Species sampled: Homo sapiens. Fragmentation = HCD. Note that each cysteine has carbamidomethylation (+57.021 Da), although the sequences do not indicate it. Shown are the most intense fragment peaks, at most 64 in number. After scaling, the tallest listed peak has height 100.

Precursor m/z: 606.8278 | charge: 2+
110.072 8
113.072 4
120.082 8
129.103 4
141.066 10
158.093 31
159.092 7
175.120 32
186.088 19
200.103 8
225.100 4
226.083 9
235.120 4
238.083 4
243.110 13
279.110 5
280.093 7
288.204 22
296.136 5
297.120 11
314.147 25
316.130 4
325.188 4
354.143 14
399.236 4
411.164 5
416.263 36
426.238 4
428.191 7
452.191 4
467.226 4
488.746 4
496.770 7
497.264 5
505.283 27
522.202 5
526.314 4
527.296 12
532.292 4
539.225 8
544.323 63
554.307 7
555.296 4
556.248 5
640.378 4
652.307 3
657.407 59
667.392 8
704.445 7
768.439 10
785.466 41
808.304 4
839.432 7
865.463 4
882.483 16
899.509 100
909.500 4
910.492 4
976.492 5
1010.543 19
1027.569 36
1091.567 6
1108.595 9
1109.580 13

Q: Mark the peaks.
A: y1+ +R (175.120) | y2+ +L (288.204) | y3+ +Q (416.263) | y4+ +Q (544.323) | y5+ +L (657.407) | y6+ +Q (785.466) | y7+ +N (899.509) | y8+ +Q (1027.569) | b2+ +NA (186.088) | b3+ +Q (314.147) | b4+ +N (428.191) | b5+ +Q (556.248) | y3-NH3+ (399.236) | y4-H2O+ (526.314) | y4-NH3+ (527.296) | y5-NH3+ (640.378) | y6-NH3+ (768.439) | y7-NH3+ (882.483) | y8-NH3+ (1010.543) | b3-H2O+ (296.136) | b3-NH3+ (297.120) | b4-NH3+ (411.164) | b5-NH3+ (539.225) | b6-NH3+ (652.307) | a2+ (158.093) | internal AQ (200.103) | internal QN (243.110)

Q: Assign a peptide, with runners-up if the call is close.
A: NAQNQLQQLR (0.99)

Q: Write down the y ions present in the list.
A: y1, y2, y3, y4, y5, y6, y7 and y8.

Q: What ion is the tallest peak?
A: m/z 899.509 is y7+: the last 7 residues (NQLQQLR), charge 1+.